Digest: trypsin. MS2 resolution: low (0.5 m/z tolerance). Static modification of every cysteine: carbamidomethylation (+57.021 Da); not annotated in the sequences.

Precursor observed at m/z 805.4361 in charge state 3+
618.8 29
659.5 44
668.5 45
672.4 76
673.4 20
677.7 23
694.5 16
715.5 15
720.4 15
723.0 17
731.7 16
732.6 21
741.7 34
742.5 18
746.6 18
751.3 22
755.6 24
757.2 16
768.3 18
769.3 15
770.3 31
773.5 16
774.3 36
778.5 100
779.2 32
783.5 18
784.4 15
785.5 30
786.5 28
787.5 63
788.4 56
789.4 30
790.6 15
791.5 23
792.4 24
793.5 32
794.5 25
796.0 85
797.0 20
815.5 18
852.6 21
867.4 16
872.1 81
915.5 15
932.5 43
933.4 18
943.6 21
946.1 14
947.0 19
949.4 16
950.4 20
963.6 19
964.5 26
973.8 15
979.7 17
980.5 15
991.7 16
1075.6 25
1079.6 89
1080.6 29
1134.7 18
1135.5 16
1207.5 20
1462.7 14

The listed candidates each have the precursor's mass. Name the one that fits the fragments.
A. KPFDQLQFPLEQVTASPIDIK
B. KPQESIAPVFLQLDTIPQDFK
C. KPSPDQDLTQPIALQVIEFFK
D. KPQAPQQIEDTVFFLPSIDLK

Answer D: KPQAPQQIEDTVFFLPSIDLK. b and y ion matches: 8 for A, 6 for B, 3 for C and 14 for D.

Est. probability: 99%
Annotated peaks: 618.8 (b11²⁺) | 659.5 (b12-H2O²⁺) | 668.5 (b12²⁺) | 672.4 (y6) | 673.4 (y6 iso1) | 741.7 (b13²⁺) | 778.5 (b7) | 785.5 (y7) | 815.5 (b14²⁺) | 872.1 (b15²⁺) | 915.5 (y8-NH3) | 932.5 (y8) | 933.4 (y8 iso1) | 947.0 (y16²⁺) | 1079.6 (y9) | 1080.6 (y9 iso1) | 1134.7 (b20²⁺ or y20-H2O²⁺)